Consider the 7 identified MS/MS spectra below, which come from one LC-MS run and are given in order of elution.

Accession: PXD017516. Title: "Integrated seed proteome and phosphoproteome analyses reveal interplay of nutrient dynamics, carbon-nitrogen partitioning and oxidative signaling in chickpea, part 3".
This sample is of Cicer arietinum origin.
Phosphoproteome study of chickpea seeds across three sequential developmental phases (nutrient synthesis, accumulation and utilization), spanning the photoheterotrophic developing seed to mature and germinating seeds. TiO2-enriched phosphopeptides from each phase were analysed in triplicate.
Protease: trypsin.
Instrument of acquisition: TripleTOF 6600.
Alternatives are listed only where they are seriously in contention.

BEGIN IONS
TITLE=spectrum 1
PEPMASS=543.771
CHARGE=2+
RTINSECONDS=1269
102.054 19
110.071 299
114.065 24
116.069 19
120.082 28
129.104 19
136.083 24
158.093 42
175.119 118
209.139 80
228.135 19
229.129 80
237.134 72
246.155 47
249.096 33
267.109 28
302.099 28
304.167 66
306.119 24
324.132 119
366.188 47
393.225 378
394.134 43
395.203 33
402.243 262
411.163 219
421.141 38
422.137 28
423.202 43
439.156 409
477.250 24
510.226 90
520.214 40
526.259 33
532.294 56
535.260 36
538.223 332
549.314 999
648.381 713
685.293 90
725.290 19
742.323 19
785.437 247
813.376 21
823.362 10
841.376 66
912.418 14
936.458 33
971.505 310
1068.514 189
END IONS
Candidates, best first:
#1 DGEHVFGVAR (secure, 99%)
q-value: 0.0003; Source protein: 40S ribosomal protein S14 (LOC101489775, A0A1S2XCX9); Protein positions: 23-32; Residues whose order the peaks leave open: G2-E3
What each peak is:
Imm-E 102.05
Imm-H 110.07
Imm-F 120.08
y1-NH3 158.09
y1 175.12
internal HV-CO 209.14
internal GVA 228.14
y2-NH3 229.13
internal HV 237.13
y2 246.16
internal EH-H2O 249.10
internal EH 267.11
b3 302.10
internal VFG 304.17
internal GEH-H2O 306.12
internal GEH 324.13
y7^2+ 393.23
y4 402.24
a4 411.16
b4-H2O 421.14
b4 439.16
y9-H2O^2+ 477.25
a5 510.23
b5-H2O 520.21
y5-NH3 532.29
prec-NH3^2+ 535.26
b5 538.22
y5 549.31
y6 648.38
b6 685.29
b7 742.32
y7 785.44
b8-H2O 823.36
b8 841.38
b9 912.42
y9 971.51

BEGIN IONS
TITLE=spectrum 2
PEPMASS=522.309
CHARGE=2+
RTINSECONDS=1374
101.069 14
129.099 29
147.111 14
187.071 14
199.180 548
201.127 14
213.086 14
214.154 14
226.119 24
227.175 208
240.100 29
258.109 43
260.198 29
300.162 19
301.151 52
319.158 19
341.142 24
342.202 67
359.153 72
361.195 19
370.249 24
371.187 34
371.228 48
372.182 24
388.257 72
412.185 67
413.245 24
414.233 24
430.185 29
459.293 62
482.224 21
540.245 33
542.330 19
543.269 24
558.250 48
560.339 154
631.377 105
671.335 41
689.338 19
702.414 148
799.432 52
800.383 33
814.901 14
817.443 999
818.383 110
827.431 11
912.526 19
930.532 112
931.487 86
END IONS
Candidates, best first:
#1 LIDAATAQLK (secure, 99%)
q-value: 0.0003; Source protein: Gamma aminobutyrate transaminase 1, mitochondrial (LOC101512659, A0A1S2YJY7); Protein positions: 119-128; Residues whose order the peaks leave open: none
What each peak is:
y1 147.11
internal DA 187.07
a2 199.18
b2 227.18
internal DAA 258.11
y2 260.20
internal TAQ 301.15
b3 342.20
y3-NH3 371.23
y3 388.26
b4 413.25
internal TAQL 414.23
y4 459.29
y5-H2O 542.33
y5 560.34
y6 631.38
y7 702.41
y8-H2O 799.43
y8 817.44
y9-H2O 912.53
y9 930.53

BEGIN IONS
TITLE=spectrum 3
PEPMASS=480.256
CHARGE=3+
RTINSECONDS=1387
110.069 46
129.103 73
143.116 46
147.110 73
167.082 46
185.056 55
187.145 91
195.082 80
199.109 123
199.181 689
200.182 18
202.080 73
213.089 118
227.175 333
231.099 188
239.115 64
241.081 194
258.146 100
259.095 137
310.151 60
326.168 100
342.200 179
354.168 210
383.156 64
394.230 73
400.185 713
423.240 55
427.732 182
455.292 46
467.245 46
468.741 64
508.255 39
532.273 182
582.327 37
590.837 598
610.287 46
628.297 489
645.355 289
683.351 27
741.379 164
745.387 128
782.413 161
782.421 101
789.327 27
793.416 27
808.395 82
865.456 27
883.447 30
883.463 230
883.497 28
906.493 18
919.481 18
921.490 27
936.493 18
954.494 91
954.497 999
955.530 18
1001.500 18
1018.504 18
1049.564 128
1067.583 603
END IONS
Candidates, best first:
#1 EELLATHLEQQK (secure, 99%)
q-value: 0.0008; Source protein: Nascent polypeptide-associated complex subunit alpha-like protein 1 (LOC101499238, A0A1S2XRB1); Protein positions: 7-18; Residues whose order the peaks leave open: E9-Q11
What each peak is:
Imm-H 110.07
y1-H2O 129.10
y1 147.11
internal LL-CO 199.18
internal LL-CO isotope 200.18
internal LL 227.18
a2 231.10
internal TH 239.12
b2-H2O 241.08
y2-NH3 258.15
b2 259.10
internal ATH 310.15
b3-H2O 354.17
y10^3+ 394.23
b4-H2O 467.25
y4 532.27
y10-NH3^2+ 582.33
y10^2+ 590.84
y5 645.36
y6 782.41
y7-H2O 865.46
y7 883.46
y8-H2O 936.49
y8 954.50
y9-H2O 1049.56
y9 1067.58

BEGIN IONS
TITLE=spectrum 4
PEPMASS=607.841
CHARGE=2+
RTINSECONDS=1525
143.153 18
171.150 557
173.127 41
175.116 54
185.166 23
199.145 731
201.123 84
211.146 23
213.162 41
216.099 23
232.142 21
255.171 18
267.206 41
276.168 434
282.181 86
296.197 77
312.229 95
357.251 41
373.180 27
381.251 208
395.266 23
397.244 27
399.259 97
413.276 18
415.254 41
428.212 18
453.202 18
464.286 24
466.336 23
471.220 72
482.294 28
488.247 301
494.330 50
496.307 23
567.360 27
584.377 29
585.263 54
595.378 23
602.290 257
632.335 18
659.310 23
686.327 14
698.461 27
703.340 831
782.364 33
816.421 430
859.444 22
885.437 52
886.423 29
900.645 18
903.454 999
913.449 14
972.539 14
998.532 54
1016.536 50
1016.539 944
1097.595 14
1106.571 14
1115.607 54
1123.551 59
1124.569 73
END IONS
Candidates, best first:
#1 VVLSITNPDTR (secure, 99%)
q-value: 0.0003; Source protein: ERBB-3 BINDING PROTEIN 1 (LOC101495952, A0A1S2XRH3); Protein positions: 198-208; Residues whose order the peaks leave open: P8-D9
What each peak is:
a2 171.15
internal LS-CO 173.13
y1 175.12
internal VL-CO 185.17
b2 199.15
internal LS 201.12
internal VL 213.16
internal TN 216.10
y2 276.17
b3 312.23
y3-H2O 373.18
b4-H2O 381.25
b4 399.26
internal VLSI 413.28
internal LSIT 415.25
y4-NH3 471.22
y4 488.25
b5-H2O 494.33
y5-NH3 585.26
b6-H2O 595.38
y5 602.29
y6 703.34
y7 816.42
y8-H2O 885.44
y8-NH3 886.42
y8 903.45
y9-H2O 998.53
y9 1016.54
y10-H2O 1097.60
y10 1115.61

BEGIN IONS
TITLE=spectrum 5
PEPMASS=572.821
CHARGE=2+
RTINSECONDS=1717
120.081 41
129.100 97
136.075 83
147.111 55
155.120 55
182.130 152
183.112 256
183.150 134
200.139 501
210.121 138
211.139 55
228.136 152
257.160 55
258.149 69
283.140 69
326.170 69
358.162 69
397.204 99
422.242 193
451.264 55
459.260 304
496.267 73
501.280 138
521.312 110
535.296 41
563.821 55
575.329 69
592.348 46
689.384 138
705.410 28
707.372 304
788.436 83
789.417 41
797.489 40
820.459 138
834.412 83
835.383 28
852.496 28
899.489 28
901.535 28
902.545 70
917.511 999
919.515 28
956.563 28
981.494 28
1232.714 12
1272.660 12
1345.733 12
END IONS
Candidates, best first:
#1 QVPIDAVFQK (secure, 99%)
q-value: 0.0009; Source protein: 50S ribosomal protein L3 (LOC101490160, A0A1S2XYD5); Protein positions: 205-214; Residues whose order the peaks leave open: Q1-V2, F8-Q9
What each peak is:
Imm-F 120.08
y1 147.11
a2 200.14
b2-H2O 210.12
b2 228.14
y2-H2O 257.16
y2-NH3 258.15
internal PID 326.17
y3 422.24
y8^2+ 459.26
y4 521.31
b5-H2O 535.30
prec-H2O^2+ 563.82
y5 592.35
y6 707.37
y7 820.46
y8 917.51

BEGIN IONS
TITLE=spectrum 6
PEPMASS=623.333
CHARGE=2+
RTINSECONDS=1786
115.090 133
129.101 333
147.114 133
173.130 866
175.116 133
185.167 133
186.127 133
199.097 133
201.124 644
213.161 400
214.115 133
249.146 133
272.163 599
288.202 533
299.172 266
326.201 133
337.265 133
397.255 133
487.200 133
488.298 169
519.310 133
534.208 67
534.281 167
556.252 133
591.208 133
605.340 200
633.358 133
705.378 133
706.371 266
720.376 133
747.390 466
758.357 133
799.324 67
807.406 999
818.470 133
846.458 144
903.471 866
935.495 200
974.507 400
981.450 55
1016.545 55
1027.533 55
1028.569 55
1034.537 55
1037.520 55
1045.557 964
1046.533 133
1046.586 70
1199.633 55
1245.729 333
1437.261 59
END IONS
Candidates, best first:
#1 SIAAGVNVMDLR (secure, 99%)
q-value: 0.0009; Source protein: Chaperonin CPN60-like 2, mitochondrial (LOC101509467, A0A1S2YV29); Protein positions: 138-149; Residues whose order the peaks leave open: S1-I2, N7-V8, M9-D10
What each peak is:
a2 173.13
y1 175.12
b2 201.12
b3 272.16
y2 288.20
internal AAGV 299.17
y4 534.28
y6 747.39
y7 846.46
y8 903.47
y9 974.51
y10-H2O 1027.53
y10 1045.56

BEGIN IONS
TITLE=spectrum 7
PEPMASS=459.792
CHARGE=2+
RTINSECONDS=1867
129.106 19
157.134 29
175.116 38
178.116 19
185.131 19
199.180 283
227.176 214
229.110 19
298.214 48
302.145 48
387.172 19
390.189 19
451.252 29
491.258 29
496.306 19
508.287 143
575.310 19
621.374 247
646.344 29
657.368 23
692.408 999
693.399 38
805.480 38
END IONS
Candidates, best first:
#1 LIALGYLR (secure, 99%)
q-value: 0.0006; Source protein: Brefeldin A-inhibited guanine nucleotide-exchange protein 2 (LOC101501453, A0A1S2XPV0); Protein positions: 115-122; Residues whose order the peaks leave open: G5-L7
What each peak is:
y1 175.12
a2 199.18
b2 227.18
b3 298.21
y4-NH3 491.26
y4 508.29
y5 621.37
y6 692.41
y7 805.48